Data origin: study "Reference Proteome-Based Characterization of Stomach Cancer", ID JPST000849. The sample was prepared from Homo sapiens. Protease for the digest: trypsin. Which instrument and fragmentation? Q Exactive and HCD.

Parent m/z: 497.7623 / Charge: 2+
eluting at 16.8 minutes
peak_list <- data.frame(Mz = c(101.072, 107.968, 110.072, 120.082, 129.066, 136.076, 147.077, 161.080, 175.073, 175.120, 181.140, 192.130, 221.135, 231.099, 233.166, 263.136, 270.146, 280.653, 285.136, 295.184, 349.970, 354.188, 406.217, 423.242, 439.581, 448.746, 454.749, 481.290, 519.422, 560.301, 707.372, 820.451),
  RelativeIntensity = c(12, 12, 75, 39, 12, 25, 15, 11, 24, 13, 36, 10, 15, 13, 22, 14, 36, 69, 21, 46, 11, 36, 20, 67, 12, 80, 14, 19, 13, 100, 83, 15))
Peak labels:
immonium Q	101.072
immonium H	110.072
immonium F	120.082
a2	147.077
b2	175.073
y1	181.140
y2-NH3	221.135
b3-H2O	270.146
y5++	280.653
internal-FH	285.136
y3	295.184
y6++	354.188
y4-NH3	406.217
y4	423.242
y5	560.301
y6	707.372
y7	820.451
Proposed peptide: SSLFHQGGR(+6)
Confidence: near certain, 99%
Elemental formula: C36[13C]6H65N15O13 | From protein: Nucleoporin Nup43 (NUP43, Q8NFH3) | Protein positions: 299-307 | Species: Homo sapiens | Order not shown by the fragments: none